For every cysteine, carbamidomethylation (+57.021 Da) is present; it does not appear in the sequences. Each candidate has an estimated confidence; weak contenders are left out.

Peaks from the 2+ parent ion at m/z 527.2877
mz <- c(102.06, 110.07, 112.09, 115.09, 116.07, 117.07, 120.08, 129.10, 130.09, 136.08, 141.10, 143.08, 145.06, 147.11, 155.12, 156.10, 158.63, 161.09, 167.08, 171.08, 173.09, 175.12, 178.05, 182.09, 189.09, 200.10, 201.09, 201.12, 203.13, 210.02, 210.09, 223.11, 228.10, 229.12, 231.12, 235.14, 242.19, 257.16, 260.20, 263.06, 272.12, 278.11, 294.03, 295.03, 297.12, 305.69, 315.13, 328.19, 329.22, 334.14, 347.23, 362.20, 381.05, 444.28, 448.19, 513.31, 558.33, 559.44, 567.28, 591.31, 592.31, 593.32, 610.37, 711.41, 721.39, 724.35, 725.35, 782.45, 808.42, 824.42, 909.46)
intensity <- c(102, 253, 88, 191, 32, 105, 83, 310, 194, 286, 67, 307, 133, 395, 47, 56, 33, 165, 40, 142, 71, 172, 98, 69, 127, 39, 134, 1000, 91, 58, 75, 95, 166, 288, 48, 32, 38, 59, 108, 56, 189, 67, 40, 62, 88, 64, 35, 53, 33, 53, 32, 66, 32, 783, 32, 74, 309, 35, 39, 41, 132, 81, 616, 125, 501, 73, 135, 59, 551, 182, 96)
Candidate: AAEATPPIQR
How sure: 99%
Also possible: none close
Monoisotopic mass: 1052.5615 Da; Mass error: -0.6 ppm; Explained intensity: 19%; Bond coverage: 6 of 9; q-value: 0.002
Fragment matches:
Imm-E: 102.06
Imm-R-NH3: 112.09
a2: 115.09
b2: 143.08
y1: 175.12
b3: 272.12
y5^2+: 305.69
y4: 513.31
y5: 610.37
y6: 711.41
y7: 782.45

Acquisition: The enzyme used for digestion was trypsin. The mass spectrometer was Orbitrap Fusion. The software merged each recognised isotope cluster into one peak at charge 1.